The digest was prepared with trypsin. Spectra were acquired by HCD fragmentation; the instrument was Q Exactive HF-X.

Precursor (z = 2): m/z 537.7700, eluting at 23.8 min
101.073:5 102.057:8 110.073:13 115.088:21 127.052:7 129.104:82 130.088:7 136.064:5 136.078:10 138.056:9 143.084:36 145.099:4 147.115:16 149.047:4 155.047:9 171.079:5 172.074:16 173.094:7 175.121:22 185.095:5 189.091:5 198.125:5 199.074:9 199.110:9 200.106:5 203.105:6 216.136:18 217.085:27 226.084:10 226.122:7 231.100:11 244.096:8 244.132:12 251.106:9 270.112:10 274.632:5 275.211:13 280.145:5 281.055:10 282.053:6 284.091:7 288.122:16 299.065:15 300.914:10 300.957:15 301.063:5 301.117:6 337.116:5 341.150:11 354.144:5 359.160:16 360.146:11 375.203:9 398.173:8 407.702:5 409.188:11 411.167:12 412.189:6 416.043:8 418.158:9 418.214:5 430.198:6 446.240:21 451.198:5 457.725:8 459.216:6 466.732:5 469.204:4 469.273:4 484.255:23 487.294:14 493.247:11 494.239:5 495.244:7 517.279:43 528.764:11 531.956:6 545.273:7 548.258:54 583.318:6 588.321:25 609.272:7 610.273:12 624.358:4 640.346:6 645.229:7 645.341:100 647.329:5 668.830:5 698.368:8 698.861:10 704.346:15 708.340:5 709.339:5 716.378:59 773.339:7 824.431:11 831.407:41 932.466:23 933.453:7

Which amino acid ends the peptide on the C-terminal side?
The residue is arginine (R).

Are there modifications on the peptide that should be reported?
The answer is no.

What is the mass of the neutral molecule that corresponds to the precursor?
It is 1073.525 Da, since (m/z − 1.00728) × 2 gives that value.

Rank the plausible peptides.
1) AATDAGAAAAER: very strong, 99%

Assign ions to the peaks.
102.057: imm(E); 115.088: a2; 143.084: b2; 175.121: y1; 200.106: internal-AGA; 216.136: a3; 226.122: b3-H2O; 244.096: internal-DAG; 244.132: b3; 270.112: internal-ATD-H2O; 288.122: internal-ATD; 341.150: b4-H2O; 359.160: b4; 375.203: y3; 412.189: b5-H2O; 430.198: b5; 446.240: y4; 457.725: y10-H2O(2+); 466.732: y10(2+); 469.204: b6-H2O; 493.247: y11-H2O(2+); 517.279: y5; 528.764: parent-H2O(2+); 588.321: y6; 645.341: y7; 698.368: y8-H2O; 716.378: y8; 831.407: y9; 932.466: y10